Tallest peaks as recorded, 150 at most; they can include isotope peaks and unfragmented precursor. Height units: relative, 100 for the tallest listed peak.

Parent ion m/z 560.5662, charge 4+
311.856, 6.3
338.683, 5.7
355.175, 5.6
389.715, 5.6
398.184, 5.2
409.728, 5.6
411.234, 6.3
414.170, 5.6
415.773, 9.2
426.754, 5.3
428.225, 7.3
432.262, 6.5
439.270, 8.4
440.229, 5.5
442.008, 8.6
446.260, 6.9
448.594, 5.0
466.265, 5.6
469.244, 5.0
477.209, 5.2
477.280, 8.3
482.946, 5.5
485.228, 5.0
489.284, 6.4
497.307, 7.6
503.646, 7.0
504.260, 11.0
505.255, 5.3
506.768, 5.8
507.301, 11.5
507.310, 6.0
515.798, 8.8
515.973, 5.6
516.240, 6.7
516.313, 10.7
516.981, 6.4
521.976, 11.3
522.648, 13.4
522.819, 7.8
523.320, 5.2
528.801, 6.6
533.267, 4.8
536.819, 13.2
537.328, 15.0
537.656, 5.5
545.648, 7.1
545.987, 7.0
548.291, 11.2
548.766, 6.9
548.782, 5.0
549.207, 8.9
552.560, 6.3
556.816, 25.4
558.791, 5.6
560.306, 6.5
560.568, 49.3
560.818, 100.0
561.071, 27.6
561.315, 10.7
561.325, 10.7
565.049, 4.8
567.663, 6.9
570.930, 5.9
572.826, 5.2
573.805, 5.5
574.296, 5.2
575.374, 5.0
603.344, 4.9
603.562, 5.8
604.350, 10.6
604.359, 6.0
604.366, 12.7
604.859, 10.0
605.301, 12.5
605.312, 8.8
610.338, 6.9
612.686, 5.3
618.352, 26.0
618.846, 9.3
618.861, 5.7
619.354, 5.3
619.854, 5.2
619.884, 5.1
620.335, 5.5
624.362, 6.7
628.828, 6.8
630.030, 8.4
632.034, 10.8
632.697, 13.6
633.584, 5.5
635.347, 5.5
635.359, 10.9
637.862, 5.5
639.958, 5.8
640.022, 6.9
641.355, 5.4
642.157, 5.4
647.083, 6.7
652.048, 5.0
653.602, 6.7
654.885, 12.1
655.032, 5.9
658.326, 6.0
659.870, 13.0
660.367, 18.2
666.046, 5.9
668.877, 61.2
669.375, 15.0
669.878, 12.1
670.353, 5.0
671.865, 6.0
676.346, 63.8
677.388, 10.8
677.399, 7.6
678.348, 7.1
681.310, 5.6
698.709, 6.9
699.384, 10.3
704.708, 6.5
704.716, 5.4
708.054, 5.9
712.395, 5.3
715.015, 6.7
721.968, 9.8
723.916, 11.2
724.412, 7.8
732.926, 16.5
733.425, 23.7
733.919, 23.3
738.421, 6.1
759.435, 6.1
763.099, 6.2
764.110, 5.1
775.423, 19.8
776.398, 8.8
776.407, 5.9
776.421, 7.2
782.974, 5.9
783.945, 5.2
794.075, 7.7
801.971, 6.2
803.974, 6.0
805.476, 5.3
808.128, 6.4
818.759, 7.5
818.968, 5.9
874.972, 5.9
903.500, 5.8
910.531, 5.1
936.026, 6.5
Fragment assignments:
y4	504.260
y5	605.301
y6	676.346
y6^2	338.683
y7	775.423
y8	903.500
b9^2	536.819
b10^2	618.352
b11^2	668.877
b11^3	446.260
b12^2	732.926
b13^3	521.976
b14^3	545.648
b16^3	641.355
b17^3	660.367
y6-18	658.326
b11-18^2	659.870
b12-18^2	723.916
p^4	560.568
b14^3 isotope	545.987
p^4 isotope	560.818
p^4 2nd isotope	561.071
p^4 3rd isotope	561.325
b11^2 isotope	669.375
b11^2 2nd isotope	669.878
b12-18^2 isotope	724.412
b12^2 isotope	733.425
y7 isotope	776.421
Sequences that fit: {"TSRFLRTPLYTKVATWGNK": "90%"}
Calculated monoisotopic mass: 2238.2273 Da; Precursor error: +3.7 ppm; Intensity explained: 40%; Bonds covered: 9 of 18; Measured neutral mass: 2238.236 Da

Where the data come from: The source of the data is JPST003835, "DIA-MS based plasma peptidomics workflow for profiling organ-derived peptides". This sample is of Mus musculus origin. Recorded for this sample: material: liver; extract: endogenous peptide extract. The peptides went into the measurement without being digested by a protease. Run on timsTOF HT.